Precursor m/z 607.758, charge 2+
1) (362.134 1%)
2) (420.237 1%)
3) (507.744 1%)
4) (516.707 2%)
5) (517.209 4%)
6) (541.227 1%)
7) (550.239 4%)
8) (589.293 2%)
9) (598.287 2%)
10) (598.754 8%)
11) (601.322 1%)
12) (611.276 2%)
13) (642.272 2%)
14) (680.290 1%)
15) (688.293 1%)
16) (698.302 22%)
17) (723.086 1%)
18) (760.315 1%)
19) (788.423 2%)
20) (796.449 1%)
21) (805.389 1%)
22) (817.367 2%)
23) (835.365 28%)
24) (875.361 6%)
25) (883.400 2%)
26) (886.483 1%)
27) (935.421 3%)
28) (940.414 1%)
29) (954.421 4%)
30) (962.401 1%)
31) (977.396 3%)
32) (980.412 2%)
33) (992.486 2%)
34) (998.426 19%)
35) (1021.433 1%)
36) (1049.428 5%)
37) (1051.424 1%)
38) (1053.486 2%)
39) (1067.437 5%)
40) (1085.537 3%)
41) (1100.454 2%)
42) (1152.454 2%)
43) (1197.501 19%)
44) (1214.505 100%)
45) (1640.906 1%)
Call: DTYHSRDSSF (prob. 99%)
Modified residues: none
Calculated mass: 1213.5000 Da
Share of listed intensity explained: 77%
Cleavages seen: 9 of 9
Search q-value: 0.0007
Protein: E3 ubiquitin-protein ligase MARCHF7 (MARCHF7, Q9H992)
Taxon: Homo sapiens
Annotation: b3-H2O = 362.13 | b9-NH3++ = 516.71 | b4 = 517.21 | y9-H2O++ = 541.23 | y9++ = 550.24 | prec-H2O++ = 598.75 | y5 = 611.28 | y6-H2O = 680.29 | y6 = 698.30 | b6 = 760.32 | y7-H2O = 817.37 | y7 = 835.37 | b7 = 875.36 | b8 = 962.40 | y8-H2O = 980.41 | y8 = 998.43 | a9 = 1021.43 | b9 = 1049.43 | prec = 1214.51

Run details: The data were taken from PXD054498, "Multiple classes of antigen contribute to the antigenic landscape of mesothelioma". The biological source of the sample is Homo sapiens. The sample: material: pleural effusion cells; clinical group: epithelioid malignant pleural mesothelioma; extract: HLA class I peptides (W6/32 immunoprecipitation). The experiment did not involve protease digestion of the sample. For these measurements the instrument was Bruker Daltonics timsTOF series.